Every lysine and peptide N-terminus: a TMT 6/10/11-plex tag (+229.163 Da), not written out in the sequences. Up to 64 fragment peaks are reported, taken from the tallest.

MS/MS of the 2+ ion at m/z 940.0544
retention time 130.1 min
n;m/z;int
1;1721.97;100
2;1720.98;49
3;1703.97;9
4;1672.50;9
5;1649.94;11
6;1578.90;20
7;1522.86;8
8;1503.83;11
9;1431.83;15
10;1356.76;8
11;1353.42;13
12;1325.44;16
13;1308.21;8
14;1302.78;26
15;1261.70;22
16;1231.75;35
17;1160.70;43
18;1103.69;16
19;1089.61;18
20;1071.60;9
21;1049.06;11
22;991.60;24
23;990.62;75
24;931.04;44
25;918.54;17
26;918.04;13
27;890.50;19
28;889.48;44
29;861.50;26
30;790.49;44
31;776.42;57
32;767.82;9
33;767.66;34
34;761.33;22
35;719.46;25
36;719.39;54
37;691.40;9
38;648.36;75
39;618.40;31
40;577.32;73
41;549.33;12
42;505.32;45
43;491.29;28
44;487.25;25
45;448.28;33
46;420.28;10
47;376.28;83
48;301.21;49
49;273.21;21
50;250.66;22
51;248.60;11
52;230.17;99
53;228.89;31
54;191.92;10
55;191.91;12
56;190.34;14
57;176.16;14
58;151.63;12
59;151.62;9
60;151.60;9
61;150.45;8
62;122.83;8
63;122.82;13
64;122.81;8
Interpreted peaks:
376.28 y_1 +K
505.32 y_2 +E
618.40 y_3 +I
719.46 y_4 +T
790.49 y_5 +A
990.62 y_7 +TV
1103.69 y_8 +I
1160.70 y_9 +G
1231.75 y_10 +A
1302.78 y_11 +A
1431.83 y_12 +E
1578.90 y_13 +F
301.21 b_1 +A
448.28 b_2 +F
577.32 b_3 +E
648.36 b_4 +A
719.39 b_5 +A
776.42 b_6 +G
1089.61 b_9 +ITV
1261.70 b_11 +AT
1503.83 b_13 +IE
1071.60 b_9-H2O
1356.76 b_12-H2O
273.21 a_1
420.28 a_2
549.33 a_3
931.04 precursor-H2O²⁺
230.17 tag ion
Candidate sequences: {"AFEAAGITVATIEK": "99%"}
Modifications: only the fixed ones
Chemical formula: C80[13C]8H145N17[15N]2O25
Stretches of unproven order: T8-V9

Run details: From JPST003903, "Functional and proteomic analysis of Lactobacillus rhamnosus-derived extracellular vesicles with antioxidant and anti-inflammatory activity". Sample from Lacticaseibacillus rhamnosus. Sample conditions: strain: BS-Pro-8 (KCTC 15876BP); material: bacterial vesicles (extracellular vesicles and cell-derived vesicles, pooled); method: TMT 6-plex, nano-LC C18, Orbitrap Exploris 480; tmt channels: extracellular vesicles and cell-derived vesicles. The proteins underwent trypsin digestion. Tandem mass spectra were obtained by HCD.